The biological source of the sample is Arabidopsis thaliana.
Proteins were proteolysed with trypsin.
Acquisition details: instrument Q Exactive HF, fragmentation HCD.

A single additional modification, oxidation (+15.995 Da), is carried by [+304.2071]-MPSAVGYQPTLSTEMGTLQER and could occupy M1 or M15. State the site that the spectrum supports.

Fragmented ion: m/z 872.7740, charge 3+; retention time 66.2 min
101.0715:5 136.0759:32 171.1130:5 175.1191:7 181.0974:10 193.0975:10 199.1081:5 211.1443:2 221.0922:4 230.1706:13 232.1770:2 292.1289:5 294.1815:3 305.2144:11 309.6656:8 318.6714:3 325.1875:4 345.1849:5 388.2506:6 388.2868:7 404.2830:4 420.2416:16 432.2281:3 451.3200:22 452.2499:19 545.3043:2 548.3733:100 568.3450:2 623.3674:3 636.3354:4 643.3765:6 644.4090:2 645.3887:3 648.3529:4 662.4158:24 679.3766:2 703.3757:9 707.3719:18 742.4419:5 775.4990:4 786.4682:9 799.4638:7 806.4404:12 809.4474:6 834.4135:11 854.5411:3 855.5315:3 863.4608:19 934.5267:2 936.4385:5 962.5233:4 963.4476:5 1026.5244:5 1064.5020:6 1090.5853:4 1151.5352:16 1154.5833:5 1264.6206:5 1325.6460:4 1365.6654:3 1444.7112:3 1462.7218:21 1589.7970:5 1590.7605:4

Evidence: b1 at 452.2499, b6 at 863.4608 and y13 at 1462.7218. Fits M1. Does not fit M15. M1 bears the modification, and the peptide is [+304.2071]-M[+15.9949]PSAVGYQPTLSTEMGTLQER.

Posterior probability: 0.99
Annotation: imm(Q) 101.07 | imm(Y) 136.08 | y1 175.12 | whole tag 305.21 | b1 452.25 | y4 545.30 | b3 636.34 | b4-CH4SO 643.38 | a4 679.38 | y6 703.38 | b4 707.37 | b5-CH4SO 742.44 | b6-CH4SO 799.46 | b5 806.44 | y7 834.41 | b6 863.46 | b7-CH4SO 962.52 | y8 963.45 | b7 1026.52 | y9 1064.50 | b8-CH4SO 1090.59 | y10 1151.54 | b8 1154.58 | y11 1264.62 | y12 1365.67 | y13-H2O 1444.71 | y13 1462.72